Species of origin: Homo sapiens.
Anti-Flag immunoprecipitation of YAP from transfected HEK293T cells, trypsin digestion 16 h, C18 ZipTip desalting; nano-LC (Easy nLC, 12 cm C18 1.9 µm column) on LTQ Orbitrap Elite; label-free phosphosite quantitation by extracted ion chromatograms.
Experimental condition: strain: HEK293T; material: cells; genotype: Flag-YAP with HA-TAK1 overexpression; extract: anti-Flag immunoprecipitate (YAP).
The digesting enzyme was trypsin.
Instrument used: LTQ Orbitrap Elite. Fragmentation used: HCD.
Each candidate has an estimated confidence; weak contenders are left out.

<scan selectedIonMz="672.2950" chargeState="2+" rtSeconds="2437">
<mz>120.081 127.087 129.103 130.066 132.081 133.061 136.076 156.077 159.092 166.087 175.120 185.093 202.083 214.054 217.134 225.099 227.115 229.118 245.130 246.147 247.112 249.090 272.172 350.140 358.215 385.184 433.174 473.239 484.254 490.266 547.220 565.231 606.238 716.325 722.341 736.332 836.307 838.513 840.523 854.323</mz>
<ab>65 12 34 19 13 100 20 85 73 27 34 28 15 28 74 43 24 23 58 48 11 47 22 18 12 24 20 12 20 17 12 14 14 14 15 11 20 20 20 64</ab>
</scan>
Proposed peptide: TM[Oxidation]TTNSSDPFLN, almost certain, 99%
Modified residues: oxidation on M2
Elemental formula: C55H86N14O23S
Intensity explained: 41%
Protein's organism: Homo sapiens
Order not fixed by the main ion series: T1-M2, T4-N5, S6-D8, P9-F10
Explained peaks: y1 +N at 133.061; y2 +L at 246.147; y4 +PF at 490.266; b2 +TM[Oxidation] at 249.090; b3 +T at 350.140; b5 +TN at 565.231; b8 +SSD at 854.323; y2-NH3 at 229.118; y4-NH3 at 473.239; b2-CH4SO at 185.093; b4-H2O at 433.174; b5-H2O at 547.220; b8-H2O at 836.307; PFL internal at 358.215; imm(F) at 120.081